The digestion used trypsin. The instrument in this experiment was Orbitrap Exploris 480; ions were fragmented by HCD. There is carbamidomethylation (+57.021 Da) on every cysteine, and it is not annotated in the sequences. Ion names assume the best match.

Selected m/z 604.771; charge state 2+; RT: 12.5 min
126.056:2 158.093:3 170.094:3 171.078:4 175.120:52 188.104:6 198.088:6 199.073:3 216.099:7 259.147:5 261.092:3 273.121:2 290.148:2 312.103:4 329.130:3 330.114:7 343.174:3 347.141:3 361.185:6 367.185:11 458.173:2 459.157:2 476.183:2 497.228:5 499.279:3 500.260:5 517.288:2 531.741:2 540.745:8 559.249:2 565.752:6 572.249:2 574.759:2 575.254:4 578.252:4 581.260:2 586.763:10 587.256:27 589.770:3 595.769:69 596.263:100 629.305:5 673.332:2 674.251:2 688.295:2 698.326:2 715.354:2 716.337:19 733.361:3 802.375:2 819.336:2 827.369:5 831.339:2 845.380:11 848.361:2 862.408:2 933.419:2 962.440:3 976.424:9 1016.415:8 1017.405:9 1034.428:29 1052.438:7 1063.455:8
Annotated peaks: 175.120 y1 +R, 290.148 y2 +D, 361.185 y3 +A, 517.288 y4 +R, 733.361 y6 +SE, 367.185 y6 2+, 862.408 y7 +E, 497.228 y8 2+ +M, 540.745 y9 2+ +S, 216.099 b2 +QS, 347.141 b3 +M, 476.183 b4 +E, 848.361 b7 +SER, 1034.428 b9 +AD, 158.093 y1-NH3, 273.121 y2-NH3, 343.174 y3-H2O, 499.279 y4-H2O, 500.260 y4-NH3, 629.305 y5-NH3, 715.354 y6-H2O, 716.337 y6-NH3, 845.380 y7-NH3, 976.424 y8-NH3, 1063.455 y9-NH3, 531.741 y9-H2O 2+, 198.088 b2-H2O, 199.073 b2-NH3, 329.130 b3-H2O, 330.114 b3-NH3, 458.173 b4-H2O, 459.157 b4-NH3, 674.251 b6-H2O, 831.339 b7-NH3, 1016.415 b9-H2O, 1017.405 b9-NH3, 188.104 a2, 595.769 precursor-H2O 2+, 596.263 precursor-NH3 2+, 261.092 int ME
Likeliest peptide: QSMESERADR (99%)
Modifications: none | Chemical formula: C45H77N17O20S | Explained intensity: 80% | Bonds covered: 8 of 9 | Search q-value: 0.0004 | Precursor neutral mass: 1207.527 Da